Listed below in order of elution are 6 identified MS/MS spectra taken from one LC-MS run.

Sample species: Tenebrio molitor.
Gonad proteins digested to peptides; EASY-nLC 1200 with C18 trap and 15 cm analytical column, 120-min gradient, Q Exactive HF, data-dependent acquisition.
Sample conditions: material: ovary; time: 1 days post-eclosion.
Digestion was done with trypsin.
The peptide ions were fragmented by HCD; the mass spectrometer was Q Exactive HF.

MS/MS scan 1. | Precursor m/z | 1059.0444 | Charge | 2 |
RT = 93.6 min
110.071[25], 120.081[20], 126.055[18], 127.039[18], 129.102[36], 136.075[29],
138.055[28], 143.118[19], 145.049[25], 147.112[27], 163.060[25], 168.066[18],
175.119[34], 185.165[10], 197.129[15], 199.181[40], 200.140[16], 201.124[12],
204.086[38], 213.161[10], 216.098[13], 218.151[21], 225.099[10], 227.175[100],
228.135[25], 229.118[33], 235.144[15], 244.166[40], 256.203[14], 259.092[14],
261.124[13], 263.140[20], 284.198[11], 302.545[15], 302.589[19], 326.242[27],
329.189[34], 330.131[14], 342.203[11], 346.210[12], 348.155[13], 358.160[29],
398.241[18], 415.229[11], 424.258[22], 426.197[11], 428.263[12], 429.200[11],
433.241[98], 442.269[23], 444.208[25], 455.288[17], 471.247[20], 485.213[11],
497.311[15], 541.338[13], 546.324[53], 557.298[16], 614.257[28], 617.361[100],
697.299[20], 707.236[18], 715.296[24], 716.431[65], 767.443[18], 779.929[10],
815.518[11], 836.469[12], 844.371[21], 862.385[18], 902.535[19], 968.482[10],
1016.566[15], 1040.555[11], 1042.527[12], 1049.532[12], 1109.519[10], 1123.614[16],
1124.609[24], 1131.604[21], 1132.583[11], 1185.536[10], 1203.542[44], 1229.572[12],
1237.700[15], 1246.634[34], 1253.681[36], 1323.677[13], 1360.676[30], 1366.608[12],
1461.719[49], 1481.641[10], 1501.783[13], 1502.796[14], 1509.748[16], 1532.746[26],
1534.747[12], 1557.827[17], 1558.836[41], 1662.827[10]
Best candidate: LLVEEATNDDNSVVALSQAK as its M+1 isotope
Confidence: 99%
Other contenders: none close
Cleavages seen: 17 of 19
Measured neutral mass: 2116.074 Da (M+1 peak)
Fragment assignments: 227.175 (b2) | 617.361 (y6) | 433.241 (y4) | 716.431 (y7) | 546.324 (y5) | 1461.719 (y14) | 199.181 (a2) | 129.102 (y1-18) | 1246.634 (y12) | 1360.676 (y13) | 358.160 (internal-VEE) | 147.112 (y1) | 326.242 (b3) | 1532.746 (y15) | 1131.604 (y11) | 218.151 (y2) | 471.247 (internal-LVEE) | 902.535 (y9) | 455.288 (b4) | 200.140 (y2-18) | 557.298 (y11-18(2+)) | 1016.566 (y10) | 330.131 (internal-EEA) | 346.210 (y3) | 201.124 (y2-17) | 1049.532 (precursor-18(2+)) | 429.200 (internal-VEEA) | 415.229 (y4-18) | 342.203 (internal-LVE) | 284.198 (internal-VAL)

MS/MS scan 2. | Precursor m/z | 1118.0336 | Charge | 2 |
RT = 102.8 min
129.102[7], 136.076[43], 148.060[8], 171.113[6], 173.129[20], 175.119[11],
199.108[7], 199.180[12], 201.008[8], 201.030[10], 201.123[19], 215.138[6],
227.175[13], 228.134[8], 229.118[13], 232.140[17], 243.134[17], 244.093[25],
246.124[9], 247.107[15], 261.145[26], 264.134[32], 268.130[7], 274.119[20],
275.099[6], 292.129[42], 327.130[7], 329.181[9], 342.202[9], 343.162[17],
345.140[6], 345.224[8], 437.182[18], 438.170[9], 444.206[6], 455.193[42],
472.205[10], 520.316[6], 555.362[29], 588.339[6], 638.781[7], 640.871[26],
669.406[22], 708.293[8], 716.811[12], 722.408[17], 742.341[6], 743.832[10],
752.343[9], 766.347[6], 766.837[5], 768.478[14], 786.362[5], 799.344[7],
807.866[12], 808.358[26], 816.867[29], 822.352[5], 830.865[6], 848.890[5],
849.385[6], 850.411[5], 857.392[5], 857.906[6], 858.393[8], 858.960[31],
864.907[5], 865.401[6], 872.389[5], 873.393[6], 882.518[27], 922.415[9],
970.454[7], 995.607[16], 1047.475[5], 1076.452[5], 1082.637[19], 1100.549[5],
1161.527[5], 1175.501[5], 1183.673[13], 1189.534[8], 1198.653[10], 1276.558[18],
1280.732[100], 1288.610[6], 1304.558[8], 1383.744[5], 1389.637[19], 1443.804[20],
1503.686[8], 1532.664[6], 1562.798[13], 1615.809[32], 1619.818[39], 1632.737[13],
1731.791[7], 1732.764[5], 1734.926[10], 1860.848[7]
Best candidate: TVQDNGFERNDINEVELLE as its M+1 isotope
Confidence: 99%
Other contenders: none close
Cleavages seen: 13 of 18
Measured neutral mass: 2234.053 Da (M+1 peak)
Fragment assignments: 816.867 (b14(2+)) | 261.145 (y2) | 808.358 (b14-17(2+)) | 173.129 (a2) | 1389.637 (b12) | 201.123 (b2) | 1276.558 (b11) | 343.162 (internal-VQD) | 243.134 (y2-18) | 1632.737 (b14) | 807.866 (b14-18(2+)) | 472.205 (internal-DINE) | 743.832 (b13-17(2+)) | 342.202 (internal-VEL) | 752.343 (b13(2+)) | 922.415 (b16-17(2+)) | 329.181 (b3) | 148.060 (y1) | 1503.686 (b13) | 1731.791 (b15) | 1860.848 (b16) | 638.781 (b11(2+)) | 444.206 (b4) | 857.392 (b15-18(2+)) | 1161.527 (b10) | 1047.475 (b9)

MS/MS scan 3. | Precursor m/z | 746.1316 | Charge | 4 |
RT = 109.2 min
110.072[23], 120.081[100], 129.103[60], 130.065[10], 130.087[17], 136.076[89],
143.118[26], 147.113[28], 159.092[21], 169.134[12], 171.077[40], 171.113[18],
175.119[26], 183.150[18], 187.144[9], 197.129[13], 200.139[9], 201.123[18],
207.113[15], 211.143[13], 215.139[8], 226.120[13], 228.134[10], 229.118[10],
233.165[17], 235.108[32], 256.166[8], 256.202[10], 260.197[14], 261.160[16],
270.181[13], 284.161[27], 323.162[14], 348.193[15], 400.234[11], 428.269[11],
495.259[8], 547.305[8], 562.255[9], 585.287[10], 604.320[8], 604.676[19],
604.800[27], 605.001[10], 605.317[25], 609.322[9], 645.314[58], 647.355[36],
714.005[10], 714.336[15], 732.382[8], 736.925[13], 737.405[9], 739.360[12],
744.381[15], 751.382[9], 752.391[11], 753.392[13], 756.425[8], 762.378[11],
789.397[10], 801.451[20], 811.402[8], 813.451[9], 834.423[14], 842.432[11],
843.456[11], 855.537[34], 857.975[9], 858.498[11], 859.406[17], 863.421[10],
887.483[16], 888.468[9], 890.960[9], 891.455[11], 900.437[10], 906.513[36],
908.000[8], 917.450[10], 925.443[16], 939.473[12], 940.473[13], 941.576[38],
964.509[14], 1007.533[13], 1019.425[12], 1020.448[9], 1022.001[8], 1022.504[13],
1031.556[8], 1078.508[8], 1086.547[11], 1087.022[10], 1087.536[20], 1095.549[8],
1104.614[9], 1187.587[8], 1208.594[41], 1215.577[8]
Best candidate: YALFLDDESDPLETLNLKEQEKELK as its M+1 isotope
Confidence: 99%
Other contenders: none close
Cleavages seen: 12 of 24
Measured neutral mass: 2980.497 Da (M+1 peak)
Fragment assignments: 120.081 (imm F) | 136.076 (imm Y) | 129.103 (y1-18) | 906.513 (y15(2+)) | 235.108 (b2) | 147.113 (y1) | 801.451 (y13(2+)) | 604.676 (y15(3+)) | 130.087 (y1-17) | 207.113 (a2) | 348.193 (b3) | 260.197 (y2) | 753.392 (y19(3+)) | 736.925 (y12(2+)) | 1007.533 (y17(2+)) | 857.975 (y14(2+)) | 495.259 (b4) | 756.425 (y6-18) | 1031.556 (y8) | 1095.549 (b19-17(2+))

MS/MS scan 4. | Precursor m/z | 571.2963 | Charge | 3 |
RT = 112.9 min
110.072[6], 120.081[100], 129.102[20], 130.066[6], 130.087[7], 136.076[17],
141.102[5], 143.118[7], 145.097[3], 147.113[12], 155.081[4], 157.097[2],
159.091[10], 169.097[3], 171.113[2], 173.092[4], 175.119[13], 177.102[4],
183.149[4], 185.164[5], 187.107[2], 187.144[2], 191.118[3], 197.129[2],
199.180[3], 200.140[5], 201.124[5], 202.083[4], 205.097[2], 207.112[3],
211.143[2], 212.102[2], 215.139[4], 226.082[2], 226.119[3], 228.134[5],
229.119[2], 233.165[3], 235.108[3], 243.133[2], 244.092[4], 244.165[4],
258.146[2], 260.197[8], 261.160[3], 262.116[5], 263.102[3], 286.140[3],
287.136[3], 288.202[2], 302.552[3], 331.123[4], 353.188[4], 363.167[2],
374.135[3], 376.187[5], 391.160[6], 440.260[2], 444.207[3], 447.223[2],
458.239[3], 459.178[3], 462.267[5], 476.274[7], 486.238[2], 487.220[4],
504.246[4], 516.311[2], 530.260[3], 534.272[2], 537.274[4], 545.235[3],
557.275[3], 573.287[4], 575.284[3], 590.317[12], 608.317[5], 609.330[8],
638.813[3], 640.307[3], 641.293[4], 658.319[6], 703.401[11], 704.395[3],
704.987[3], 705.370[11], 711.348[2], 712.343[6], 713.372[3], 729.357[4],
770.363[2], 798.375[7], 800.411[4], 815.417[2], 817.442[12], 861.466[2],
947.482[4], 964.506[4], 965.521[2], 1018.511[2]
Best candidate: QDFLATAFNLNSEIK as its M+1 isotope
Confidence: 99%
Other contenders: none close
Cleavages seen: 11 of 14
Measured neutral mass: 1710.867 Da (M+1 peak)
Fragment assignments: 120.081 (imm F) | 129.102 (y1-18) | 590.317 (y5) | 817.442 (y7) | 147.113 (y1) | 703.401 (y6) | 260.197 (y2) | 130.087 (y1-17) | 476.274 (y4) | 391.160 (b3) | 658.319 (b6-18) | 200.140 (internal-NL-28) | 376.187 (internal-DFL) | 228.134 (internal-NL) | 155.081 (internal-AT-18) | 800.411 (y7-17) | 729.357 (b7-18) | 202.083 (internal-NS) | 964.506 (y8) | 504.246 (b4) | 331.123 (internal-NSE) | 947.482 (y8-17) | 487.220 (b4-17) | 244.092 (b2) | 215.139 (internal-EI-28) | 173.092 (internal-AT) | 573.287 (y5-17) | 374.135 (b3-17) | 557.275 (b5-18) | 145.097 (internal-AT-28) | 261.160 (internal-FL) | 235.108 (internal-DF-28) | 233.165 (internal-FL-28) | 263.102 (internal-DF) | 444.207 (internal-LNSE) | 575.284 (b5) | 486.238 (b4-18) | 1018.511 (y9-17) | 243.133 (internal-EI) | 447.223 (internal-DFLA) | 363.167 (a3) | 226.082 (b2-18)

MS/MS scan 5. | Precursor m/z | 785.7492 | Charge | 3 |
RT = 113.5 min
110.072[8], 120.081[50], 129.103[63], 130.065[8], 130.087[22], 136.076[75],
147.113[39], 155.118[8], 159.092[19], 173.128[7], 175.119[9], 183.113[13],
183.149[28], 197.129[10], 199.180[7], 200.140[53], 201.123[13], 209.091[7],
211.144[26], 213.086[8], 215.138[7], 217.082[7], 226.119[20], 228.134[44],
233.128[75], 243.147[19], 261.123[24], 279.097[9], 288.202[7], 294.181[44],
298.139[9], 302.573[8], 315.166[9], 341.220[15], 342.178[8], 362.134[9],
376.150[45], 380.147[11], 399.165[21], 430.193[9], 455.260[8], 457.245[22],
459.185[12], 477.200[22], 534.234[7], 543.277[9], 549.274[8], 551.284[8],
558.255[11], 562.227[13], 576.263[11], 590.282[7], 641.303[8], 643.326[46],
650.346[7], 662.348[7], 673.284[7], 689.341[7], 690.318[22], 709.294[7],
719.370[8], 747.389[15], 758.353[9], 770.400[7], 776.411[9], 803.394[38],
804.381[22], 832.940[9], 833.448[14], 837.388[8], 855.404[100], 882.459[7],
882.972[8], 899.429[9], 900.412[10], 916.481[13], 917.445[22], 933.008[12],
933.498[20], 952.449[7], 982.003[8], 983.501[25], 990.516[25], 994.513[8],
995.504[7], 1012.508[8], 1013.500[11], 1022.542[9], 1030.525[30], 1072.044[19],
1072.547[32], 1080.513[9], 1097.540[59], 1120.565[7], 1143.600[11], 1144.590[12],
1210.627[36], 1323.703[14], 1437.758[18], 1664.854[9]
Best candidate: IPYDTVNLNLINKPDWYFK as its M+2 isotope
Confidence: 99%
Other contenders: none close
Cleavages seen: 18 of 18
Measured neutral mass: 2354.226 Da (M+2 peak)
Fragment assignments: 855.404 (y6) | 136.076 (imm Y) | 233.128 (internal-PY-28) | 129.103 (y1-18) | 1097.540 (y8) | 200.140 (internal-NL-28) | 120.081 (imm F) | 643.326 (y4) | 376.150 (internal-PYD) | 228.134 (internal-NL) | 294.181 (y2) | 147.113 (y1) | 803.394 (b7) | 1210.627 (y9) | 1072.547 (y17(2+) M+1) | 1030.525 (b9) | 183.149 (a2) | 211.144 (b2) | 990.516 (y16(2+)) | 983.501 (y7) | 261.123 (internal-PY) | 130.087 (y1-17) | 457.245 (y3) | 477.200 (internal-PYDT) | 399.165 (internal-PDW) | 243.147 (internal-NK) | 1072.044 (y17(2+)) | 159.092 (imm W) | 1437.758 (y11) | 341.220 (internal-LNL) | 747.389 (y18(3+)) | 1323.703 (y10) | 833.448 (y13(2+) M+1) | 916.481 (b8) | 183.113 (internal-TV-18) | 562.227 (internal-PDWY) | 201.123 (internal-TV) | 933.008 (y15(2+)) | 576.263 (internal-PYDTV) | 1143.600 (b10) | 1013.500 (b9-17) | 380.147 (internal-YDT) | 430.193 (internal-DTVN) | 315.166 (internal-TVN) | 1080.513 (y8-17) | 832.940 (y13(2+)) | 1664.854 (y13) | 362.134 (internal-YDT-18) | 758.353 (y5) | 279.097 (internal-YD) | 549.274 (y8(2+)) | 342.178 (internal-NLN) | 213.086 (internal-PD) | 837.388 (y6-18) | 719.370 (y11(2+)) | 982.003 (y16-17(2+)) | 1012.508 (b9-18) | 455.260 (internal-NLNL) | 662.348 (y10(2+)) | 173.128 (internal-TV-28) | 217.082 (internal-DT) | 689.341 (b6) | 590.282 (b5) | 709.294 (internal-PDWYF) | 1120.565 (y18(2+))

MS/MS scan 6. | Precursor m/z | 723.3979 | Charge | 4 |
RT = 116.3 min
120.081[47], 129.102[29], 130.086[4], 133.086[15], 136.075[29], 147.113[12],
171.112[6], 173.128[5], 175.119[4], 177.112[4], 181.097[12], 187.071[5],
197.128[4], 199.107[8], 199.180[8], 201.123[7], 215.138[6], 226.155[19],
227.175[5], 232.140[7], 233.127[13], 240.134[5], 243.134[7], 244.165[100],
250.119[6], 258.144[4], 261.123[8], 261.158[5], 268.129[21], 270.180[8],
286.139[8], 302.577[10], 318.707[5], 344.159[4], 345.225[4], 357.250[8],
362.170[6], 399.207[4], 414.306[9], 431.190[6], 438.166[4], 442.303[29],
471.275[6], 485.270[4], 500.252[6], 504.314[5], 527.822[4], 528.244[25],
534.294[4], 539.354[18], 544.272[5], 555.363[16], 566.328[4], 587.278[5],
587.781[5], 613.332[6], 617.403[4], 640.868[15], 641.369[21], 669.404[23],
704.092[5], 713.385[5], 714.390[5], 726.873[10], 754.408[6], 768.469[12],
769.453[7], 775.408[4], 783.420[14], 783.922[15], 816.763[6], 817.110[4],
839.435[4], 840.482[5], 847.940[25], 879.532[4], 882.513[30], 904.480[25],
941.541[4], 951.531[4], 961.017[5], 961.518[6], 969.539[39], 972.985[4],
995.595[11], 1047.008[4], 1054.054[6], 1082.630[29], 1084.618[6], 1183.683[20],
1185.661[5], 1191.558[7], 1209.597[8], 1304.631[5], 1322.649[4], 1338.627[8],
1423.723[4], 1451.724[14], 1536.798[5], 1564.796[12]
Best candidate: KISIPPFGEILELSRDENFSLFIPK as its M+1 isotope
Confidence: 99%
Other contenders: none close
Cleavages seen: 16 of 24
Measured neutral mass: 2889.562 Da (M+1 peak)
Fragment assignments: 244.165 (y2) | 120.081 (imm F) | 969.539 (b9) | 129.102 (y1-18) | 442.303 (b4) | 1082.630 (b10) | 904.480 (y15(2+)) | 847.940 (y14(2+)) | 528.244 (internal-PPFGE) | 226.155 (y2-18) | 539.354 (b5) | 783.922 (y13(2+) M+1) | 783.420 (y13(2+)) | 147.113 (y1) | 726.873 (y12(2+)) | 414.306 (a4) | 357.250 (y3) | 270.180 (b5(2+)) | 1209.597 (y10) | 816.763 (y21(3+)) | 961.518 (y16(2+) M+1) | 1054.054 (y18(2+)) | 431.190 (internal-PFGE) | 840.482 (b8) | 544.272 (internal-PFGEI) | 961.017 (y16(2+)) | 318.707 (b6(2+)) | 504.314 (y4) | 839.435 (y14-17(2+)) | 951.531 (b9-18) | 485.270 (b9(2+)) | 941.541 (a9) | 130.086 (y1-17) | 617.403 (y5)